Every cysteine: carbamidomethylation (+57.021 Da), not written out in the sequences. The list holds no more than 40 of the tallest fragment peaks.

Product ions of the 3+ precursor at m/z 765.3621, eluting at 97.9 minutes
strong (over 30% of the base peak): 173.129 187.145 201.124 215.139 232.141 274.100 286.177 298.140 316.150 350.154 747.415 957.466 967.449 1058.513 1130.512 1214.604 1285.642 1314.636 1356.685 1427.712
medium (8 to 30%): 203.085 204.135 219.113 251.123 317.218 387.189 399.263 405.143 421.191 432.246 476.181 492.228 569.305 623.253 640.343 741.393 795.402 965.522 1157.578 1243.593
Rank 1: ISDAMAFMAAAGVTSETAHDLGK (prob. 99%)
Mods: none; Formula: C97H156N26O34S2; Theoretical neutral mass: 2293.0719 Da; Mass error: -3.2 ppm; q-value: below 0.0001; From protein: Phospho-2-dehydro-3-deoxyheptonate aldolase (Pden_3934, A1B906); Location: 226-248; Species: Paracoccus denitrificans; Precursor neutral mass: 2293.064 Da
Peaks accounted for:
- 1058.513: y10
- 1214.604: y12
- 1285.642: y13
- 316.150: b3
- 1356.685: y14
- 350.154: int(MAF)
- 173.129: a2
- 957.466: y9
- 201.124: b2
- 1427.712: y15
- 298.140: b3-H2O
- 1157.578: y11
- 421.191: int(AMAF)
- 569.305: y5
- 387.189: b4
- 203.085: int(AM)
- 405.143: int(SDAM)
- 741.393: y7
- 317.218: y3
- 219.113: int(AF)
- 204.135: y2
- 432.246: y4
- 640.343: y6

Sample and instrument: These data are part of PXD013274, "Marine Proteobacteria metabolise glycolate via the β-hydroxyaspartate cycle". The sample was prepared from Paracoccus denitrificans PD1222. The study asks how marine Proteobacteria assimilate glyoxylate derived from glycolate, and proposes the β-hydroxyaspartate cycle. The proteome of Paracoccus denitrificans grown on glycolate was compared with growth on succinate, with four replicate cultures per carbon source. Experimental condition: strain: PD1222; material: cells; time: mid-exponential phase; extract: SDS lysate, tryptic peptides (SP3). Enzymatic digestion was performed using trypsin. Instrument = Q Exactive.